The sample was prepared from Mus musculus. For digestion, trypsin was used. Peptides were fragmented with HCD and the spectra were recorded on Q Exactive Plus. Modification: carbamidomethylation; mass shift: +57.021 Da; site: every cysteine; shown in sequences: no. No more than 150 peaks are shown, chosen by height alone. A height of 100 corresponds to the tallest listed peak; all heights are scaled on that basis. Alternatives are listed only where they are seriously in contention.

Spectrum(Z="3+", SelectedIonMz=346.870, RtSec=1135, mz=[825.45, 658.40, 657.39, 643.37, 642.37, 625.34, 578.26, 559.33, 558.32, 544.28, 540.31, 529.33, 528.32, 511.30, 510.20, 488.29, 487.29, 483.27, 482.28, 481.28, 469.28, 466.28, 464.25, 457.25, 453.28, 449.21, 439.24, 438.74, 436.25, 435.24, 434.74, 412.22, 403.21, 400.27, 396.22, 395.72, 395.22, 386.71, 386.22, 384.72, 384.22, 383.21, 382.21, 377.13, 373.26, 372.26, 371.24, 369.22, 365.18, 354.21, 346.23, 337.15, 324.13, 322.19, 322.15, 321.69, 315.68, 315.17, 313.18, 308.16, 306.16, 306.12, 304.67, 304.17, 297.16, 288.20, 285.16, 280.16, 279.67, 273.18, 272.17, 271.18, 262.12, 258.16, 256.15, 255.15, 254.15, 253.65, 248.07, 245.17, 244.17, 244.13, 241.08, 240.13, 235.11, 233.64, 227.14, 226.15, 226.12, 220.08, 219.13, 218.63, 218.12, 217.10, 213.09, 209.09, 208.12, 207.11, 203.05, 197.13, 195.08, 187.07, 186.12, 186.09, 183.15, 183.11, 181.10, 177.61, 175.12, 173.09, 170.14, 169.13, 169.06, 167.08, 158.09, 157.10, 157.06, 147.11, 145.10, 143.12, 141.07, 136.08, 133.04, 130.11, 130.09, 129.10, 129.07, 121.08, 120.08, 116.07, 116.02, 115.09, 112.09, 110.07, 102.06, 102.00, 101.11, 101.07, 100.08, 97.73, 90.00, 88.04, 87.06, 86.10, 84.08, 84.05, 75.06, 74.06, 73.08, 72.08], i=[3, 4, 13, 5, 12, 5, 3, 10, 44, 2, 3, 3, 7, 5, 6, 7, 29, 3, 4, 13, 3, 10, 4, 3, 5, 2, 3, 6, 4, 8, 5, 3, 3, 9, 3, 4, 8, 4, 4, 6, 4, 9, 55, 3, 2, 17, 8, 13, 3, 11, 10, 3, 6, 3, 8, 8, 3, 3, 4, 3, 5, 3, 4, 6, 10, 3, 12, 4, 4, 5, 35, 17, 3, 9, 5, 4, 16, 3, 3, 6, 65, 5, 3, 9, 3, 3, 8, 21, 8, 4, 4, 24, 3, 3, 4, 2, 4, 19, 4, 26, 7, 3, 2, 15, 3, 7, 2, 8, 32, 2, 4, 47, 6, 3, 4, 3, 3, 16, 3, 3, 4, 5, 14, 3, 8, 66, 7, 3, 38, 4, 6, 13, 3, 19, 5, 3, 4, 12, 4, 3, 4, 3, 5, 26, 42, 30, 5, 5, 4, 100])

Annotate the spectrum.
147.11 -> y1 +K; 74.06 -> y1++; 244.17 -> y2 +P; 372.26 -> y3 +K; 487.29 -> y4 +D; 558.32 -> y5 +A; 279.67 -> y5++; 657.39 -> y6 +V; 197.13 -> b2 +PV; 254.15 -> b3 +G; 382.21 -> b4 +Q; 481.28 -> b5 +V; 129.10 -> y1-H2O; 130.09 -> y1-NH3; 227.14 -> y2-NH3; 469.28 -> y4-H2O; 540.31 -> y5-H2O; 384.22 -> y7-H2O++; 384.72 -> y7-NH3++; 825.45 -> y8-NH3; 365.18 -> b4-NH3; 464.25 -> b5-NH3; 169.13 -> a2; 226.15 -> a3; 354.21 -> a4; 453.28 -> a5; 157.10 -> int. VG; 158.09 -> int. GQ-CO; 186.09 -> int. GQ; 187.07 -> int. AD; 244.13 -> int. DK; 285.16 -> int. VGQ; 315.17 -> int. ADK; 412.22 -> int. ADKP; 72.08 -> imm V; 84.05 -> imm Q-NH3; 84.08 -> imm K-NH3; 88.04 -> imm D; 101.07 -> imm Q; 101.11 -> imm K; 73.08 -> imm V 13C; 130.11 -> y1-H2O 13C; 170.14 -> a2 13C; 245.17 -> y2 13C; 373.26 -> y3 13C; 383.21 -> b4 13C; 482.28 -> b5 13C; 488.29 -> y4 13C; 559.33 -> y5 13C; 658.40 -> y6 13C

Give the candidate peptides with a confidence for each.
1) PVGQVADKPK (confidence 0.99)

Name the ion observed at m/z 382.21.
The signal at m/z 382.21 corresponds to b4, namely the first 4 residues (PVGQ), charge 1+.

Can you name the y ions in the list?
y1, y2, y3, y4, y5 and y6.